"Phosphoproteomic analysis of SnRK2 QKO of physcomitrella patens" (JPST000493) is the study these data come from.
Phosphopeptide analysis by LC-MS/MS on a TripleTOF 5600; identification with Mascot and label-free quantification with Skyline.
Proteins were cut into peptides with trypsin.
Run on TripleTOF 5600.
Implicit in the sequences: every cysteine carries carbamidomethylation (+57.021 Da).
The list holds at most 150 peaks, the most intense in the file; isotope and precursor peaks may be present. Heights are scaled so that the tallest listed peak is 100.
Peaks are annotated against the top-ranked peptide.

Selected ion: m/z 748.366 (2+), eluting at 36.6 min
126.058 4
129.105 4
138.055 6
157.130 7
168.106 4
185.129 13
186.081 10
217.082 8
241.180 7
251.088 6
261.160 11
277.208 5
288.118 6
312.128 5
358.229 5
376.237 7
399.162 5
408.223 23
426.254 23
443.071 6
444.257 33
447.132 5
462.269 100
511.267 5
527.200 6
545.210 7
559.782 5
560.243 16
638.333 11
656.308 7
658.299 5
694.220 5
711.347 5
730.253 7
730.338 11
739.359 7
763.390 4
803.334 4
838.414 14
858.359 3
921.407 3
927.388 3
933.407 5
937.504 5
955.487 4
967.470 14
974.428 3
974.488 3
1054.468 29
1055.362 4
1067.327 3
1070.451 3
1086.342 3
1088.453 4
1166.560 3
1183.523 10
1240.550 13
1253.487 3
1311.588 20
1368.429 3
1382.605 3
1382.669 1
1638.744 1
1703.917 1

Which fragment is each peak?
y2 261.160, y3 408.223, y5 638.333, y7 838.414, y8 967.470, y9 1054.468, y10 1183.523, y11 1240.550, y12 1311.588, y12(2+) 656.308, y13 1382.605, b2 185.129, b7 658.299, a2 157.130, precursor-H2O(2+) 739.359, int. SEA 288.118

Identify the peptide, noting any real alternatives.
LAAGESEAEMVFNK
Confidence: very likely

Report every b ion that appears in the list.
b2 and b7.